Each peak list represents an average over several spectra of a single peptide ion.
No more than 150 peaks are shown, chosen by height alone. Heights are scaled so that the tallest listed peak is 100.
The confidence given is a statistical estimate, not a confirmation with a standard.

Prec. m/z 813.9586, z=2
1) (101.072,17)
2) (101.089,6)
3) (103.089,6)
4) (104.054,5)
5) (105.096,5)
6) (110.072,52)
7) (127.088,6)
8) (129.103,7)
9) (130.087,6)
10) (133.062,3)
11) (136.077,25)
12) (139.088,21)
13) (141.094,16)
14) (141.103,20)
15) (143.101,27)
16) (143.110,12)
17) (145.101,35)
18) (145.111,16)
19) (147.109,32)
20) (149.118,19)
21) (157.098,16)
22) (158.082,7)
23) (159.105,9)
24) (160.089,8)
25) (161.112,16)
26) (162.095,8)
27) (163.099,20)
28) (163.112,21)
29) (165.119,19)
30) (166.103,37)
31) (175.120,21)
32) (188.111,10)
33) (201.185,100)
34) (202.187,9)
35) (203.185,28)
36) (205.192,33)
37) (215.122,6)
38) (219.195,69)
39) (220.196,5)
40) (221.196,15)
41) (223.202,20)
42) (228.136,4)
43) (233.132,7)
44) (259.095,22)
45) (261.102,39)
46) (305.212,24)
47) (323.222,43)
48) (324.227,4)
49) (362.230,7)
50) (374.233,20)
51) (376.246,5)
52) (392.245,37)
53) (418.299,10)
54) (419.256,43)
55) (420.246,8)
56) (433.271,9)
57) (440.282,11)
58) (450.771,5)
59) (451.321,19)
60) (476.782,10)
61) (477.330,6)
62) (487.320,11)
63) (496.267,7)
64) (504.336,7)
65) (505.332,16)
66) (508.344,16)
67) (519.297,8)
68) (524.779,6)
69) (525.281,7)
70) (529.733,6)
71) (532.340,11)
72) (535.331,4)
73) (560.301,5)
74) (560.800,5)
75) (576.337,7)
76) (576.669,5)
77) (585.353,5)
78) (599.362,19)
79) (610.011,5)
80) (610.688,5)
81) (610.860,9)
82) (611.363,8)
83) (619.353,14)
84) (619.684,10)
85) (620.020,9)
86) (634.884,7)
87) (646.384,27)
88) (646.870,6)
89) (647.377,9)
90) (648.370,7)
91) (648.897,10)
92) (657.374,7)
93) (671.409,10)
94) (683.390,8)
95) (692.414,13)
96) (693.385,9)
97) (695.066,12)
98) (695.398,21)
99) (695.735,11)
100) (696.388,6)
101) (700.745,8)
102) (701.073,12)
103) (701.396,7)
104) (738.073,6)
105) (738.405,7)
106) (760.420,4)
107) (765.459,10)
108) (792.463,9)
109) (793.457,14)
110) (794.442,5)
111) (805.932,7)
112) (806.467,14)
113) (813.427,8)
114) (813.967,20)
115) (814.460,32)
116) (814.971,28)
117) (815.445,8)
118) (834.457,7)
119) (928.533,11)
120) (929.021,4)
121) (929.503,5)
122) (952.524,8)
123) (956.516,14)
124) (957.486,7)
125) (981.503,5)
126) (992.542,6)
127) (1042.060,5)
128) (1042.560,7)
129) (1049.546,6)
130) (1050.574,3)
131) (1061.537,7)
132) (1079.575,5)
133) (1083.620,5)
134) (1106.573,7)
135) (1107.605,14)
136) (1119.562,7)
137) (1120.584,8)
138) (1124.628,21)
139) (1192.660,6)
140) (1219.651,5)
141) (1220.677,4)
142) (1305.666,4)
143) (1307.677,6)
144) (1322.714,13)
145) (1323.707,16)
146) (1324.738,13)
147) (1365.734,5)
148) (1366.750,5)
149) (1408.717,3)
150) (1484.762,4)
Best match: [+304.2054]-NLNFYYGK[+304.2054] (prob. 0.90)
Molecular formula: C63[13C]14H115N17[15N]2O19; Source protein: Phosphate import ATP-binding protein PstB (pstB, P0AAH0)
Assignments:
136.077	immonium Y
305.212	cleaved tag
419.256	b1
451.321	y1
504.336	a2
508.344	y2
532.340	b2
646.384	b3
647.377	b3 13C
648.370	b3 13C2
671.409	y3
765.459	a4
793.457	b4
813.967	precursor^2+
814.460	precursor^2+ 13C
814.971	precursor^2+ 13C2
834.457	y4
928.533	a5
956.516	b5
1119.562	b6

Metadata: Sample organism: Escherichia coli. The data were collected using HCD fragmentation.